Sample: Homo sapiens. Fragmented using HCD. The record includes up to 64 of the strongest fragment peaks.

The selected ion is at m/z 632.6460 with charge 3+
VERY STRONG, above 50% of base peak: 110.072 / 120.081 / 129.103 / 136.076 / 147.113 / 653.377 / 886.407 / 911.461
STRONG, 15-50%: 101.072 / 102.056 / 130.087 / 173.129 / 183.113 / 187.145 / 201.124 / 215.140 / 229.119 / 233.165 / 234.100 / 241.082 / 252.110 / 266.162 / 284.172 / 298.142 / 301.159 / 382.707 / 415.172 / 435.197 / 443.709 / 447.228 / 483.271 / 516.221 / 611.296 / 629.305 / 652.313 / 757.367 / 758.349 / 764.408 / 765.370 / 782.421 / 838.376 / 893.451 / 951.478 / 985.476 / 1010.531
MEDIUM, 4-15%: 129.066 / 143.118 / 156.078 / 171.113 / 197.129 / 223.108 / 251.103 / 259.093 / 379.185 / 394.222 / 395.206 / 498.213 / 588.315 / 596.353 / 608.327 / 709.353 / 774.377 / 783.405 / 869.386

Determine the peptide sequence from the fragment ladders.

From precursor m/z 632.6460 and charge 3+, the neutral mass comes to 1894.916 Da.

The y ladder begins at 19.018 (water plus a proton) and is read from the C-terminus:
y1 147.113: +128.095 = K
y2 284.172: +137.059 = H
y4 483.271: +199.099 = tentatively A + Q, order unknown
y5 596.353: +113.082 = L/I
y6 653.377: +57.024 = G
y7 782.421: +129.044 = E
y8 911.461: +129.040 = E
y9 1010.531: +99.070 = V
Last y ion to MH+: 885.39 = an open gap

b series read N-terminus first; origin at a proton (1.007):
b ion 252.110: +251.103 = tentatively H + N, order unknown
b ion 415.172: +163.062 = Y
b ion 516.221: +101.049 = T
b ion 629.305: +113.084 = L/I
b ion 757.367: +128.062 = Q
b ion 886.407: +129.040 = E
b ion 985.476: +99.069 = V

Putting the steps together: [251.103]YTLQEVEEGL[199.099]HK. This is not a full sequence. Read L as L or I.

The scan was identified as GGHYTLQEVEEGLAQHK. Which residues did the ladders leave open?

251.103 Da is GGH, whose residues add up to 251.102.
199.099 Da is AQ, whose residues add up to 199.096.
Its calculated mass is 1894.917 Da, and the precursor gives 1894.916.

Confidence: 0.90
Fragment matches: 101.072 = imm Q | 102.056 = imm E | 110.072 = imm H | 129.103 = y1-H2O | 130.087 = y1-NH3 | 136.076 = imm Y | 143.118 = int. GL-CO | 147.113 = y1 | 171.113 = int. GL | 187.145 = int. TL-CO | 197.129 = int. TL-H2O | 201.124 = int. EV-CO | 215.140 = int. TL | 229.119 = int. EV | 234.100 = b3-H2O | 241.082 = int. EE-H2O | 252.110 = b3 | 259.093 = int. EE | 266.162 = y2-H2O | 284.172 = y2 | 379.185 = b7 2+ | 382.707 = y7-H2O 2+ | 394.222 = y3-H2O | 395.206 = y3-NH3 | 415.172 = b4 | 435.197 = b8-NH3 2+ | 443.709 = b8 2+ | 447.228 = y8-H2O 2+ | 483.271 = y4 | 498.213 = b5-H2O | 516.221 = b5 | 596.353 = y5 | 611.296 = b6-H2O | 629.305 = b6 | 653.377 = y6 | 757.367 = b7 | 764.408 = y7-H2O | 782.421 = y7 | 869.386 = b8-NH3 | 886.407 = b8 | 893.451 = y8-H2O | 911.461 = y8 | 985.476 = b9 | 1010.531 = y9